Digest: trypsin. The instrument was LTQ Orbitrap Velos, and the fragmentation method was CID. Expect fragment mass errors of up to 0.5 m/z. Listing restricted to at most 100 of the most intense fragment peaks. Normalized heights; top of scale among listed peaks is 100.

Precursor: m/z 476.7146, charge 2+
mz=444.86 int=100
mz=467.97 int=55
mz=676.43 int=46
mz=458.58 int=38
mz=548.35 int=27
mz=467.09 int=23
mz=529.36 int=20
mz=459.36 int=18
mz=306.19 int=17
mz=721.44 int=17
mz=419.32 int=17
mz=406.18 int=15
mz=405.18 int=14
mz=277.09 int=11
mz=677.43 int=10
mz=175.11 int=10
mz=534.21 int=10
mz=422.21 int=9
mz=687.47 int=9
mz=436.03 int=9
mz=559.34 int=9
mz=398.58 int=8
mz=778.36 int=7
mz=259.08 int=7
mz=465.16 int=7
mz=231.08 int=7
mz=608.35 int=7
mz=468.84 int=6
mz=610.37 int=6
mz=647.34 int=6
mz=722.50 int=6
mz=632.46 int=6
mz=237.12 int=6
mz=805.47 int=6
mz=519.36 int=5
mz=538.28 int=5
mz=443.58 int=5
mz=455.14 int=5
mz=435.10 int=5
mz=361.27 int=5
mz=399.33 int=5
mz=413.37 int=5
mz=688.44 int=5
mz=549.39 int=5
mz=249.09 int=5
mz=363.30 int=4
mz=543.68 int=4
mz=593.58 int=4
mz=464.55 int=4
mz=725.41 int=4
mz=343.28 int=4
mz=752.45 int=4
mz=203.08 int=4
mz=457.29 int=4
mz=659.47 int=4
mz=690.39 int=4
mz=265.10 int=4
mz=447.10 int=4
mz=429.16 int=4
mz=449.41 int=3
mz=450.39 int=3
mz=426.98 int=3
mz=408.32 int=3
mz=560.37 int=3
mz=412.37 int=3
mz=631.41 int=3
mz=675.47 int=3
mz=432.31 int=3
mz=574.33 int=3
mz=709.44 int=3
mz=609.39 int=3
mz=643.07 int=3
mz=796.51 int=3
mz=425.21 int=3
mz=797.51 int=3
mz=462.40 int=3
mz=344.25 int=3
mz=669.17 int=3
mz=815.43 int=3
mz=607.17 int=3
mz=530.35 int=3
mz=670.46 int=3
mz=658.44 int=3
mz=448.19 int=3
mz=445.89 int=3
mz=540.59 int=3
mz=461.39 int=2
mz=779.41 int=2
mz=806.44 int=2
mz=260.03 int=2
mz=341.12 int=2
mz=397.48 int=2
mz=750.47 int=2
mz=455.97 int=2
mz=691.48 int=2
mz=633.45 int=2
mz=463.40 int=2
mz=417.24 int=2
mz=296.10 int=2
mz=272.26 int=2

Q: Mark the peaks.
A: [(175.11, "y1 +R"), (306.19, "y2 +M"), (419.32, "y3 +L"), (548.35, "y4 +E"), (676.43, "y5 +Q"), (805.47, "y6 +E"), (277.09, "b2 +M(+15.99)E"), (405.18, "b3 +Q"), (534.21, "b4 +E"), (647.34, "b5 +L"), (778.36, "b6 +M"), (259.08, "b2-H2O"), (249.09, "a2"), (467.97, "precursor-H2O++"), (549.39, "y4 M+1"), (677.43, "y5 M+1"), (779.41, "b6 M+1"), (806.44, "y6 M+1")]

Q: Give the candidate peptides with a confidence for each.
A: M(+15.99)EQELMR (near certain, 99%)

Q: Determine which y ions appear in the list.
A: y1, y2, y3, y4, y5 and y6.